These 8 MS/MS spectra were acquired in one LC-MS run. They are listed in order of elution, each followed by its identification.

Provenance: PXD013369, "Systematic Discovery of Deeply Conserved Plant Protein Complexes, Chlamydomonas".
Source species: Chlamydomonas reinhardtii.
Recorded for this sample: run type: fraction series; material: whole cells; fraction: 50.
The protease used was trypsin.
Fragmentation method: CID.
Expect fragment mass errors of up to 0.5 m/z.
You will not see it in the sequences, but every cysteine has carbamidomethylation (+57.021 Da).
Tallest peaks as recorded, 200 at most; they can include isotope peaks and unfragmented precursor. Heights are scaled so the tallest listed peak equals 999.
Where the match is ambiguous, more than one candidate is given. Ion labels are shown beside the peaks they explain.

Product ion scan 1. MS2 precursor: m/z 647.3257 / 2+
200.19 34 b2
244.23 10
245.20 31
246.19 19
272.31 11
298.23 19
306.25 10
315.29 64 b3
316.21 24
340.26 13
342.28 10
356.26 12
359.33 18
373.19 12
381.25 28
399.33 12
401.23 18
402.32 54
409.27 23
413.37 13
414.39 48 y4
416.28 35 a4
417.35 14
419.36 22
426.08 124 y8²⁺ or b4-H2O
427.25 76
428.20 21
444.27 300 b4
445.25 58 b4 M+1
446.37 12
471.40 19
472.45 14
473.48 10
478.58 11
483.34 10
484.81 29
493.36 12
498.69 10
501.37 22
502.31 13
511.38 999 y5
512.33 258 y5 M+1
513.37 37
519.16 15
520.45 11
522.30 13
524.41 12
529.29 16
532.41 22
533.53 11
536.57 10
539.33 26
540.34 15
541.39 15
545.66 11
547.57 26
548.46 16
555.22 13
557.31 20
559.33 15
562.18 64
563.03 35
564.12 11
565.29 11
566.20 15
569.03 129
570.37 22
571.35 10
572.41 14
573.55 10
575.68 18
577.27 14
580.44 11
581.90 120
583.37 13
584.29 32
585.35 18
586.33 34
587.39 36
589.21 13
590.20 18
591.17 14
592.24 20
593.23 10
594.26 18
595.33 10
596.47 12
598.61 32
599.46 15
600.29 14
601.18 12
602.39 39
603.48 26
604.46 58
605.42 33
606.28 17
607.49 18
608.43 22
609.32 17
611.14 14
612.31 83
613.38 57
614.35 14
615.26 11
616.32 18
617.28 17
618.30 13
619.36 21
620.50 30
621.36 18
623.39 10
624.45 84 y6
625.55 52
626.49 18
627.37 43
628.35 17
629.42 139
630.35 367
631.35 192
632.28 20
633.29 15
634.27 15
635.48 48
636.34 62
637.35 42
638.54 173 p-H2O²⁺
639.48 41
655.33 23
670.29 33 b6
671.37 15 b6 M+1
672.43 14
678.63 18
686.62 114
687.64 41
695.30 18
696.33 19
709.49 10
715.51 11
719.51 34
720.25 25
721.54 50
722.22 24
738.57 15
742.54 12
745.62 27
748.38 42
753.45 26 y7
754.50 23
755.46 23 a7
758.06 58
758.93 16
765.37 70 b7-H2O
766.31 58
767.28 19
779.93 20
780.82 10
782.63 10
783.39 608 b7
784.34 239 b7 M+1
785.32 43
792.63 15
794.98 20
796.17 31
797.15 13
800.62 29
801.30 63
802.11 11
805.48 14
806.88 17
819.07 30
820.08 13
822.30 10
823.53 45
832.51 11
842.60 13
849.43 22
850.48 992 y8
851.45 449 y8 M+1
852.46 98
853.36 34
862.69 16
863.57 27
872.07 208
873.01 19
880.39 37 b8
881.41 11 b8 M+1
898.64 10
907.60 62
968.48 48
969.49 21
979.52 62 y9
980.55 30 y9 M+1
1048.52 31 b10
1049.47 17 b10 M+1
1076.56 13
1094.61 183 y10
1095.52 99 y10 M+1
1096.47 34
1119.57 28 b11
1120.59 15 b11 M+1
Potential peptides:
1. AQDEPELPPAAR [confident]
Modified residues: none
Precursor mass error: +0.6 ppm

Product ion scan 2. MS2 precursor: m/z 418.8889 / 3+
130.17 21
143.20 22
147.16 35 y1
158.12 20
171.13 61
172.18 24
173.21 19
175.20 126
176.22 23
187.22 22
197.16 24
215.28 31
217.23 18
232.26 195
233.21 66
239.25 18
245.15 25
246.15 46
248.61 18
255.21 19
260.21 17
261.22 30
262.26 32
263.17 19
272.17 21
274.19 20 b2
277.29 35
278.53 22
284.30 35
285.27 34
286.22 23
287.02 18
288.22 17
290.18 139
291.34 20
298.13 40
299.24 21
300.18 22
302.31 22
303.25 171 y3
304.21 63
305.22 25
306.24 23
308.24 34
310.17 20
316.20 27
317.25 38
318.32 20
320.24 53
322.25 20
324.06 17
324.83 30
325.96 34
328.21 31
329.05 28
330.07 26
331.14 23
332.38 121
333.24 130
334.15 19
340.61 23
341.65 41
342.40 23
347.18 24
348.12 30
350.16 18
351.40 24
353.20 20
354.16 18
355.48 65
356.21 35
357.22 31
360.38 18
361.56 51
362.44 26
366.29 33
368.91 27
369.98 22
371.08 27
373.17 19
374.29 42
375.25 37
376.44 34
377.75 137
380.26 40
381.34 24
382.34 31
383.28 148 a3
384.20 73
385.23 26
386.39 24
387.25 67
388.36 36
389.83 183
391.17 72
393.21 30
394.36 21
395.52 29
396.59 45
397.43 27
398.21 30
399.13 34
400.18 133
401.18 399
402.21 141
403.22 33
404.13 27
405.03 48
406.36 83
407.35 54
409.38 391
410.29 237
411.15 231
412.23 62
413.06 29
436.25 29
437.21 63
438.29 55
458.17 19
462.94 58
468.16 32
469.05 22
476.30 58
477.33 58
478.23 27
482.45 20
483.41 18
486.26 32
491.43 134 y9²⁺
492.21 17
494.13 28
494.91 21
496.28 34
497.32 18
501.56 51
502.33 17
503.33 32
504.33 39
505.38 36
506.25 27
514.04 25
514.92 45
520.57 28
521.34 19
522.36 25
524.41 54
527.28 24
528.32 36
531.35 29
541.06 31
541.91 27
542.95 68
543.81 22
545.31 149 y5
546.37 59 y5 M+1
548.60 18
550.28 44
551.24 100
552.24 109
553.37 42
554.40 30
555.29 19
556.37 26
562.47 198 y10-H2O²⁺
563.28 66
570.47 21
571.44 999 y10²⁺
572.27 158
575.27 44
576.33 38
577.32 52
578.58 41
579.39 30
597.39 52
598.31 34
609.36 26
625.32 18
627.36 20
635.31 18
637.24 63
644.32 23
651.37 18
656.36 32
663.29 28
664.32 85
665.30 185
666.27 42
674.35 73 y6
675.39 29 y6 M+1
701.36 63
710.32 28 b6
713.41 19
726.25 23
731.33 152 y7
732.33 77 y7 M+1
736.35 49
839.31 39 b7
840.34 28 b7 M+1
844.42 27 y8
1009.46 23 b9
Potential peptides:
1. LCHIGEELGVK [confident]
Modified residues: only the fixed ones
Precursor mass error: +0.8 ppm
Source protein: Uncharacterized protein (CHLRE_17g728900v5, A0A2K3CQU5)

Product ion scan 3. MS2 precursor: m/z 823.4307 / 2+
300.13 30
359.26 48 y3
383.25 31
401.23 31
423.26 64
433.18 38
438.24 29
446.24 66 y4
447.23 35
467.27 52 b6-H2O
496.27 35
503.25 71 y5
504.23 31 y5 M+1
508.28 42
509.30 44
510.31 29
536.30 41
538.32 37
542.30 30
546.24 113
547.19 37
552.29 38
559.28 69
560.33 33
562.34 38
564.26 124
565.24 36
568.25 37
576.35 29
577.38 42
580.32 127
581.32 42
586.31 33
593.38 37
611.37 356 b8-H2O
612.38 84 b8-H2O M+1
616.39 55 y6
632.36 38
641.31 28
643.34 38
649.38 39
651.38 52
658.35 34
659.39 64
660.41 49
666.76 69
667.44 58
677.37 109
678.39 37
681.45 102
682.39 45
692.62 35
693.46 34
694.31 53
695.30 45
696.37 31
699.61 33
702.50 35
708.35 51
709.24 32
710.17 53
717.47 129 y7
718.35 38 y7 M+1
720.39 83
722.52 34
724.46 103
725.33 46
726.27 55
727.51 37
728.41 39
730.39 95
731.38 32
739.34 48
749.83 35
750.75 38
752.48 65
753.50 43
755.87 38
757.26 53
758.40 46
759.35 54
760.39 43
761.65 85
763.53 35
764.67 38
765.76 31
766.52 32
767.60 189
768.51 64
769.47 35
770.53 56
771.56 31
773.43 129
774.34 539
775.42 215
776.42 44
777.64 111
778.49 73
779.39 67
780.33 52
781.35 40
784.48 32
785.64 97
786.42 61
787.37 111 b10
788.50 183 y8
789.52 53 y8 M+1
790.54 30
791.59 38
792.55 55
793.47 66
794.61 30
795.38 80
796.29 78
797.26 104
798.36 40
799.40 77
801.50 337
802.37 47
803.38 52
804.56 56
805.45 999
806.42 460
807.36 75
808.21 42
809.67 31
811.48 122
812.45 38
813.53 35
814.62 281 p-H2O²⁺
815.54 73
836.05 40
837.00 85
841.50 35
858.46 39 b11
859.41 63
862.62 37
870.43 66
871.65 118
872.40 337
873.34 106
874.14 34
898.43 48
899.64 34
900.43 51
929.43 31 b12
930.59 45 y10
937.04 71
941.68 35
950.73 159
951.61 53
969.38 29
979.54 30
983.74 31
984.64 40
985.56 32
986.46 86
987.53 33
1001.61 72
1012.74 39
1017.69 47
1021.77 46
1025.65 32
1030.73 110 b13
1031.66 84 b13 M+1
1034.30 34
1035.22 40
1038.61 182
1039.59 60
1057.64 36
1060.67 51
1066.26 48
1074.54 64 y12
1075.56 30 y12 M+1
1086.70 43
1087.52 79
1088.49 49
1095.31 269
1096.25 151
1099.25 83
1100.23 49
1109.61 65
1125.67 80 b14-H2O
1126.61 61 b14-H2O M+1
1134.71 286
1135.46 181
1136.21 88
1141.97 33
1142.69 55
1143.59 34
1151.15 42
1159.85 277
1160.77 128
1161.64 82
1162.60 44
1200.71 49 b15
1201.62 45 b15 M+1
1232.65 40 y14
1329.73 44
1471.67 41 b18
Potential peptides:
1. ISAAAASGSAAATLGSPSR [probable]
Modified residues: none
Precursor mass error: +2.3 ppm
Source protein: Uncharacterized protein (CHLRE_09g395400v5, A0A2K3DD85)

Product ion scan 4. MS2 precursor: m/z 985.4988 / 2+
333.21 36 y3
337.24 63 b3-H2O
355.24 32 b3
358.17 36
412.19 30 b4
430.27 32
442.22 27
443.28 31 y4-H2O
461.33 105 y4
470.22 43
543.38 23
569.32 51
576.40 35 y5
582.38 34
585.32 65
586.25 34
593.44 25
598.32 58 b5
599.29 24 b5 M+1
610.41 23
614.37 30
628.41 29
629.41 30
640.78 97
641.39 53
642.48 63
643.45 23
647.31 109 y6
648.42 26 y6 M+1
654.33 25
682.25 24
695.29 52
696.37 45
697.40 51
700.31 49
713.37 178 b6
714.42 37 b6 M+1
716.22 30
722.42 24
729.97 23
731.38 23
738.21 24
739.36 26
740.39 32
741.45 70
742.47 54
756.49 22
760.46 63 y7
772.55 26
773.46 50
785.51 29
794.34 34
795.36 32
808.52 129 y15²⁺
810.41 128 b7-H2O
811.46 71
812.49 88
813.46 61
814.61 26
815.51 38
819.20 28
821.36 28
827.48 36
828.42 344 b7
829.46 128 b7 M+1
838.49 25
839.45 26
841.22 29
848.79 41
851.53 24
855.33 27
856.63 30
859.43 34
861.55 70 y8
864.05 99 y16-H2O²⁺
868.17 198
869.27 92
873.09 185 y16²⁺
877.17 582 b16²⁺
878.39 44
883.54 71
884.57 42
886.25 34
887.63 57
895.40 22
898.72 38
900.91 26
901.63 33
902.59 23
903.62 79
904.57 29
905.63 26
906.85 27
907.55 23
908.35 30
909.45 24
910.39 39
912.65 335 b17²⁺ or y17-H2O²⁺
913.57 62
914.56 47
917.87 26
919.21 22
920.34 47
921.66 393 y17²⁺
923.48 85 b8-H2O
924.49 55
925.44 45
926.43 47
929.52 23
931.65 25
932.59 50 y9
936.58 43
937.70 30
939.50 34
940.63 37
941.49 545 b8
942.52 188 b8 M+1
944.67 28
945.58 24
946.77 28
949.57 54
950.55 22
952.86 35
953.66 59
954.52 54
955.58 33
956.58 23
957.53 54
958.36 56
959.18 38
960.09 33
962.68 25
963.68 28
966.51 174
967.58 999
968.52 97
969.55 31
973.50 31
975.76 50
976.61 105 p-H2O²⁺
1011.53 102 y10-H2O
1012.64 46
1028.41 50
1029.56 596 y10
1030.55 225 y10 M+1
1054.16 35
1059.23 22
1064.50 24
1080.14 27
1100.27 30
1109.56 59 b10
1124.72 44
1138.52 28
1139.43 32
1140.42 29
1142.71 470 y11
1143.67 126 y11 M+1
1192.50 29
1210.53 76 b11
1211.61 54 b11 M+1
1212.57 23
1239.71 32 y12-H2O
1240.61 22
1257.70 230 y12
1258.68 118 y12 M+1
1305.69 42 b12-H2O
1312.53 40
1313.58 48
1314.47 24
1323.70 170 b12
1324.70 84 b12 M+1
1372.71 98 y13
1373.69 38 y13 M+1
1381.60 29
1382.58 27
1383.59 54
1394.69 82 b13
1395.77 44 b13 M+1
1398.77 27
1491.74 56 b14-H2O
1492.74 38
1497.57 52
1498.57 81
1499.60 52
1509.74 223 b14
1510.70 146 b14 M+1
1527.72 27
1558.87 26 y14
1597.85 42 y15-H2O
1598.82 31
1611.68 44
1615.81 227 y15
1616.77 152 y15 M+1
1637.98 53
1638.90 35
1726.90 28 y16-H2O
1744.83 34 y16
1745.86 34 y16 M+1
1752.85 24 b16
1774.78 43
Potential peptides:
1. KPEGWDDIPATIADKDAK [confident]
Modified residues: none
Precursor mass error: +1.9 ppm
Source protein: Calreticulin (Q9STD3)

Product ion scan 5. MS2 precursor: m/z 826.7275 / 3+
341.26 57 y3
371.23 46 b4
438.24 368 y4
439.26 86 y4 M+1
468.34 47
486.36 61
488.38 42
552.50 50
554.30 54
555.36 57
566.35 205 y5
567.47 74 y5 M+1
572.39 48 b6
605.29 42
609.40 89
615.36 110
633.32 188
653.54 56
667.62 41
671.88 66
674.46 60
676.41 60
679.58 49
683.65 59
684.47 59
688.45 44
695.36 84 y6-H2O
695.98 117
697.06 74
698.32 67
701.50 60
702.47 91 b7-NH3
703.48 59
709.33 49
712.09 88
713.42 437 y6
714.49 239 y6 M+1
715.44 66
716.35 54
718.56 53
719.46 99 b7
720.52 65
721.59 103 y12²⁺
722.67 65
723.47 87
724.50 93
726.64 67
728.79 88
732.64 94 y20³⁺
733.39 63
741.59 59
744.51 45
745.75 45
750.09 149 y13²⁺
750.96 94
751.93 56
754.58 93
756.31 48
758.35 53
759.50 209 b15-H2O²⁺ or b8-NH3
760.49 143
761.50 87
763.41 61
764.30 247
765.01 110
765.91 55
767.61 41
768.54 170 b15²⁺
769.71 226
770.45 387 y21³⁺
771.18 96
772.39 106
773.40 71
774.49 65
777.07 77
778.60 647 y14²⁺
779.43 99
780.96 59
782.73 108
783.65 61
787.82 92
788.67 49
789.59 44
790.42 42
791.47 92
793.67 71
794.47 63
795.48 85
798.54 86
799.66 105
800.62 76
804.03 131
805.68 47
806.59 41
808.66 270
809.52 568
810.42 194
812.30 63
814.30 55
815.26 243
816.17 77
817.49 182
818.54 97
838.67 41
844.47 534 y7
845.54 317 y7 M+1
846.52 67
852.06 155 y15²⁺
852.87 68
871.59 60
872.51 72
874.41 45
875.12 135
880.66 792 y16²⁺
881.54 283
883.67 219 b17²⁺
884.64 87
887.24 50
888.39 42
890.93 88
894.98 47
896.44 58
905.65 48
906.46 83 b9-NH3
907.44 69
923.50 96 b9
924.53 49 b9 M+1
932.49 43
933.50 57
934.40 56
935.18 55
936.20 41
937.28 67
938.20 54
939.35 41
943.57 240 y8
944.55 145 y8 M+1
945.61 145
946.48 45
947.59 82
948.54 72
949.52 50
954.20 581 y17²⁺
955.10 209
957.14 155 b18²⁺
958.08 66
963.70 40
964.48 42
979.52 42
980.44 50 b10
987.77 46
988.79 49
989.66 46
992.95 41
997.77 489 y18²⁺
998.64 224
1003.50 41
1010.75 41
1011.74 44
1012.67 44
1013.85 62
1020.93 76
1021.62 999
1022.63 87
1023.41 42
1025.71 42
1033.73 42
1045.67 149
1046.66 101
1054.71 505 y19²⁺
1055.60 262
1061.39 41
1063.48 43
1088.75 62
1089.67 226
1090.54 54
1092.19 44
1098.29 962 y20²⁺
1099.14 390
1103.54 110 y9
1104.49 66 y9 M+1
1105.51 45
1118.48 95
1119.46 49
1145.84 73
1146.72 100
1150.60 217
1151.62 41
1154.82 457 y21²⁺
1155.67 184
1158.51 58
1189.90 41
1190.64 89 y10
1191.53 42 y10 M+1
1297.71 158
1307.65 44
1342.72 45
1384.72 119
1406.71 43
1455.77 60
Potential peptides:
1. VALSNSFGFGGHNSCVMFKPPPQ [confident]
Modified residues: only the fixed ones
Precursor mass error: -0.5 ppm
Source protein: 3-oxoacyl-[acyl-carrier-protein] synthase (CHLRE_07g335300v5, A8JCK1)

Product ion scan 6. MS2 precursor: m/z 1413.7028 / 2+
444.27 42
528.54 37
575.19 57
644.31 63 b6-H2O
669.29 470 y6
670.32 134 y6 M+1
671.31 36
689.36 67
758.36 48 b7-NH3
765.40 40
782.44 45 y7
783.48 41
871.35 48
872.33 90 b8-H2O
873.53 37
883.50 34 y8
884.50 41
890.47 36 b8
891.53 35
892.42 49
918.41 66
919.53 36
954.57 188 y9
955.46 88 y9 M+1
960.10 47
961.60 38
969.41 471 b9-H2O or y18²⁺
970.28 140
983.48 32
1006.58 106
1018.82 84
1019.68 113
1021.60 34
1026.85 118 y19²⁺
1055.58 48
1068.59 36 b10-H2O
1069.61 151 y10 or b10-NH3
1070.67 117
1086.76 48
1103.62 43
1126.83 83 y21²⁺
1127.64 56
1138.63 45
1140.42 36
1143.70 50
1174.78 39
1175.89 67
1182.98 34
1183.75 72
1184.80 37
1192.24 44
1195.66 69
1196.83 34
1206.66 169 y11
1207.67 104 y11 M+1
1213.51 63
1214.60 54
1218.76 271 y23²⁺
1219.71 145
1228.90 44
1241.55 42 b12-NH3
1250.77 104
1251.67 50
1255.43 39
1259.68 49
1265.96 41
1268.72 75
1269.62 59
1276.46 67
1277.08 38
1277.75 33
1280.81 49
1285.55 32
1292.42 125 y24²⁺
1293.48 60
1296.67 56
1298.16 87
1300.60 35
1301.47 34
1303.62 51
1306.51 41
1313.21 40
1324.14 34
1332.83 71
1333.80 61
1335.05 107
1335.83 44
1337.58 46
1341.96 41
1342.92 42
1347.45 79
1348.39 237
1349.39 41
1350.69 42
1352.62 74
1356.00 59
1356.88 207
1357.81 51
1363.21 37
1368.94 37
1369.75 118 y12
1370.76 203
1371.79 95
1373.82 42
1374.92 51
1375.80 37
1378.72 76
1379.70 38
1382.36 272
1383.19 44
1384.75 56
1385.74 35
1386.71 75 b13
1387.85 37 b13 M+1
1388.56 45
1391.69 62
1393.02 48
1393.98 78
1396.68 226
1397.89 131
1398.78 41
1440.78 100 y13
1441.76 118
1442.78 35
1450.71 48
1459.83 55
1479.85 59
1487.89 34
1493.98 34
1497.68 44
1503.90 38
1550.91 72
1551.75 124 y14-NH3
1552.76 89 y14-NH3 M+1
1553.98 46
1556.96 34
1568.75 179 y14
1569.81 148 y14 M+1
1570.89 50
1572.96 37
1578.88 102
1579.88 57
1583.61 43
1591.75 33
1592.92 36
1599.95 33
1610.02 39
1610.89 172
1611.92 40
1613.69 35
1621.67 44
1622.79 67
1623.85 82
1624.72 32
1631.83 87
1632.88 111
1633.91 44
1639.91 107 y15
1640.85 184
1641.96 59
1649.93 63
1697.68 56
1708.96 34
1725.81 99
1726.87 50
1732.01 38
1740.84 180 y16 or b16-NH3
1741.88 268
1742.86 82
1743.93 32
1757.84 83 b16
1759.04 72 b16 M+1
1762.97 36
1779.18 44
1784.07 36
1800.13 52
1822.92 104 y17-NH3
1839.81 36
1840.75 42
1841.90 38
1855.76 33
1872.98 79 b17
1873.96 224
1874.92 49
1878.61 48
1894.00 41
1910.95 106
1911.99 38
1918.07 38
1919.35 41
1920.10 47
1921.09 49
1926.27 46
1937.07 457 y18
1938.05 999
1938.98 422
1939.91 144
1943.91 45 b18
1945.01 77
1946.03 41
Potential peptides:
1. DQFALSLDPVTAQAYHDATLPQEPAK [confident]
Modified residues: none
Precursor mass error: +1.4 ppm
Source protein: Uncharacterized protein (CHLRE_05g240850v5, A8J841)

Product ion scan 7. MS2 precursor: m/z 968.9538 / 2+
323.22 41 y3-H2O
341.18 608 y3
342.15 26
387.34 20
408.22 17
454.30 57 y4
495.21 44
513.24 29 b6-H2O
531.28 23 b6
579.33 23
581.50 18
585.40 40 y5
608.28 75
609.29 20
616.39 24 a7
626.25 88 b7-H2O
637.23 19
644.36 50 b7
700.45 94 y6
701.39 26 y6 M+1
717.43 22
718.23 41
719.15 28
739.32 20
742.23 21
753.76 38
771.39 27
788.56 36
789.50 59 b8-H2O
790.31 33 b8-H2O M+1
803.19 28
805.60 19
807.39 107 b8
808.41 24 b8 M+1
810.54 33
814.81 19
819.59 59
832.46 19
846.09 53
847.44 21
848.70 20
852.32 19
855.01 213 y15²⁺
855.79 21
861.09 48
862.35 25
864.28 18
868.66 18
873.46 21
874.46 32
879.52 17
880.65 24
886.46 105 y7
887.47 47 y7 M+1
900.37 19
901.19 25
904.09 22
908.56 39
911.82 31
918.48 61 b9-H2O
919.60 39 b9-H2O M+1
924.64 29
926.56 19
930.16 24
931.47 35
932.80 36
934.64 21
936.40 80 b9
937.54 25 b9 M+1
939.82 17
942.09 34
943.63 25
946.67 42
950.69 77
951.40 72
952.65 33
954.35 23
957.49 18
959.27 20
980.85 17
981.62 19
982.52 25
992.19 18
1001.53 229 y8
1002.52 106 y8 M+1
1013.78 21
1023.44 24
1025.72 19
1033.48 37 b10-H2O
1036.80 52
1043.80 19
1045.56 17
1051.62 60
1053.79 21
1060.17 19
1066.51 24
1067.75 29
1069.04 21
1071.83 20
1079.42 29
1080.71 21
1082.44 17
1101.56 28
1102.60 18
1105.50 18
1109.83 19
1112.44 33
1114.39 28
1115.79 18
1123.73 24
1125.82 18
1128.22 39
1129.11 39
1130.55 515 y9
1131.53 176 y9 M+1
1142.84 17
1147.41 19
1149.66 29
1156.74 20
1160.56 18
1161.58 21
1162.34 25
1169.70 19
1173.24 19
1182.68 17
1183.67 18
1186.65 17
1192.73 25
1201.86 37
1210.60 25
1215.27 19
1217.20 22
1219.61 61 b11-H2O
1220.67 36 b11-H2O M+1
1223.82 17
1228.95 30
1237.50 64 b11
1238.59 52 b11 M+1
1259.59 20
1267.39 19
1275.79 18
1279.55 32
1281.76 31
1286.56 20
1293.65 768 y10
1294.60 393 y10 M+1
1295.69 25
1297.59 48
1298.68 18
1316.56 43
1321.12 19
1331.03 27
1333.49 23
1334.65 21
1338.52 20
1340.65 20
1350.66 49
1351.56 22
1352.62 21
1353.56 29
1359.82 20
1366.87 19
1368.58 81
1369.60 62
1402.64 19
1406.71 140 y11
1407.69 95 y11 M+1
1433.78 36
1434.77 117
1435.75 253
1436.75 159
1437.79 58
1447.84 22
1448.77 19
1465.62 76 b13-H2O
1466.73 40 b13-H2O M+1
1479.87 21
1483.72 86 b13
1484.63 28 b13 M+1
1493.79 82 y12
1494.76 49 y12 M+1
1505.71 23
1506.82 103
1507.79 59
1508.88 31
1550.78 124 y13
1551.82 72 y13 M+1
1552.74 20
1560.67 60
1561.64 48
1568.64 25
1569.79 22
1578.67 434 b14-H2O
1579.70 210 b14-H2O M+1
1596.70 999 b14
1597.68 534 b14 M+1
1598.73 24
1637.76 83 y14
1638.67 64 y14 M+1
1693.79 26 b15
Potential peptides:
1. EVASGSLYEDWDMLPPK [confident]
Modified residues: none
Precursor mass error: +0.3 ppm
Source protein: Calreticulin (Q9STD3)

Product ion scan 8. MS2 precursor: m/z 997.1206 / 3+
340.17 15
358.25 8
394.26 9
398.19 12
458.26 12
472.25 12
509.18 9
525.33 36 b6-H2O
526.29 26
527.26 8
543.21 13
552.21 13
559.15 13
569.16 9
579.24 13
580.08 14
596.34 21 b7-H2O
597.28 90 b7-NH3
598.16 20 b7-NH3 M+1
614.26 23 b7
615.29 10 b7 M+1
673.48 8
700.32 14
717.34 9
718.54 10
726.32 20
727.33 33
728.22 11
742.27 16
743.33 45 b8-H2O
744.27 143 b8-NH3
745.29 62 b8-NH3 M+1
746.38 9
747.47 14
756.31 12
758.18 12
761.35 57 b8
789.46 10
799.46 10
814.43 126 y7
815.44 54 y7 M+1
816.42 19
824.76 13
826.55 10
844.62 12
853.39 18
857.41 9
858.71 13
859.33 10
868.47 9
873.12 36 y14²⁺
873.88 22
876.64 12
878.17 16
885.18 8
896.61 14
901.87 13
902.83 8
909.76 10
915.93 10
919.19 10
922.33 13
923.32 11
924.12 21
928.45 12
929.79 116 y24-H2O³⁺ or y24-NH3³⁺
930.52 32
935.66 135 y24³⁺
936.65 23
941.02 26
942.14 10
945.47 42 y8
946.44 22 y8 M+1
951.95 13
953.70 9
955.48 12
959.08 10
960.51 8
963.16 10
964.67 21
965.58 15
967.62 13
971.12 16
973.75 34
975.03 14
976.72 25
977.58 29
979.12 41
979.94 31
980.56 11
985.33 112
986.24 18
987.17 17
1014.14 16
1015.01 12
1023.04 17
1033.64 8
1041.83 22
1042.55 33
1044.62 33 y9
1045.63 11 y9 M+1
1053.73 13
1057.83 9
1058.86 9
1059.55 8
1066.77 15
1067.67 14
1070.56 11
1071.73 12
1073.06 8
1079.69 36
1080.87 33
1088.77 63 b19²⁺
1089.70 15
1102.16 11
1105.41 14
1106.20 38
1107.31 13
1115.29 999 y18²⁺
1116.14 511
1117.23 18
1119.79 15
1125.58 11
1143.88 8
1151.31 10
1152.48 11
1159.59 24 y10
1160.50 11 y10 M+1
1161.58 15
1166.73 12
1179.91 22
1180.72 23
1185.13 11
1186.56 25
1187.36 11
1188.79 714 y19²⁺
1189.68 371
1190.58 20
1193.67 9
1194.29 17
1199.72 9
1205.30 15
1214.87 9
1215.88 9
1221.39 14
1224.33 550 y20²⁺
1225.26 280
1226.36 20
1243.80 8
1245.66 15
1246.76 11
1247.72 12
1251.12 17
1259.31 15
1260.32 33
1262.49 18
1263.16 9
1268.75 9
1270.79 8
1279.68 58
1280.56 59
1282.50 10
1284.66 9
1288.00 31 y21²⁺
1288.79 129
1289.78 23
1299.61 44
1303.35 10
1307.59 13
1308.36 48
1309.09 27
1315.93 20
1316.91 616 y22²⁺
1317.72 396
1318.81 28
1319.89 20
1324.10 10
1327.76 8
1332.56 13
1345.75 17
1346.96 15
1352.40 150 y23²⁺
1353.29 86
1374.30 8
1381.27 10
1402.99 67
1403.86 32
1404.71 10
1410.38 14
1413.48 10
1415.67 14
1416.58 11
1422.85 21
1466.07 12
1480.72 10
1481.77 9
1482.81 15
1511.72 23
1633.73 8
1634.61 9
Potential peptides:
1. ANTAGQAFPQCVFDHWDVMPMNPLDK [confident]
Modified residues: only the fixed ones
Precursor mass error: +1.4 ppm
Source protein: Elongation factor Tu, chloroplastic (CHLRE_12g516200v5, A8JHX9)